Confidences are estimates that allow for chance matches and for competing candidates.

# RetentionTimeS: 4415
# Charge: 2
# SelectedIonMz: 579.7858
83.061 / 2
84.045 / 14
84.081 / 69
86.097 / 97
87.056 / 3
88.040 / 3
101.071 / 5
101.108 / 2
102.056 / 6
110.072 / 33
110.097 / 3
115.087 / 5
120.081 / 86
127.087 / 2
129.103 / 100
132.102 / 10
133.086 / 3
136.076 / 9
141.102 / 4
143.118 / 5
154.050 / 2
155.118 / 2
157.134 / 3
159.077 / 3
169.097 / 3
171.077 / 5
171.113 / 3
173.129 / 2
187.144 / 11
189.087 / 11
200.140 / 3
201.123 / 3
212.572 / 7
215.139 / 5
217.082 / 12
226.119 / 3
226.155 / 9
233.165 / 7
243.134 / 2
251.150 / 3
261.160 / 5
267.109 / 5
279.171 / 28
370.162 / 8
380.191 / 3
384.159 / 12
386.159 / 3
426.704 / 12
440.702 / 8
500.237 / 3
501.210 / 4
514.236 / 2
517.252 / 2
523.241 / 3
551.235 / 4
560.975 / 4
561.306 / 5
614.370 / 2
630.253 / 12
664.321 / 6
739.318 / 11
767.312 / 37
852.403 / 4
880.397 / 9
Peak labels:
y1 +L: 132.102
y2 +F: 279.171
b2 +SE: 217.082
b4 +FH: 501.210
b5 +E: 630.253
b6 +H: 767.312
b6^2: 384.159
b7 +I: 880.397
b7^2: 440.702
b8^2 +F: 514.236
y2-H2O: 261.160
a2: 189.087
a6: 739.318
a7: 852.403
int(HI): 251.150
int(HE): 267.109
int(EHI): 380.191
int(HEHI): 517.252
int(FHEH): 551.235
imm E-H2O: 84.045
imm L/I: 86.097
imm E: 102.056
imm H: 110.072
imm F: 120.081
Best candidate: SEFHEHIFL, probability 0.99
Calculated mass: 1157.5506 Da; Share of listed intensity explained: 55%; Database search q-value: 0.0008; From protein: Small ribosomal subunit protein mS31 (MRPS31, Q92665); Location: 326-334; Taxon: Homo sapiens; Neutral mass: 1157.557 Da; Order taken from the database: S1-E2, F3-H4

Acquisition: The sample was prepared from Homo sapiens. Recorded for this sample: strain: HAP1; material: cultured cells; extract: HLA class I immunopeptides (W6/32 immunoprecipitation). Measurement was carried out with no protease digestion. The peptide ions were fragmented by HCD; the mass spectrometer was Q Exactive HF.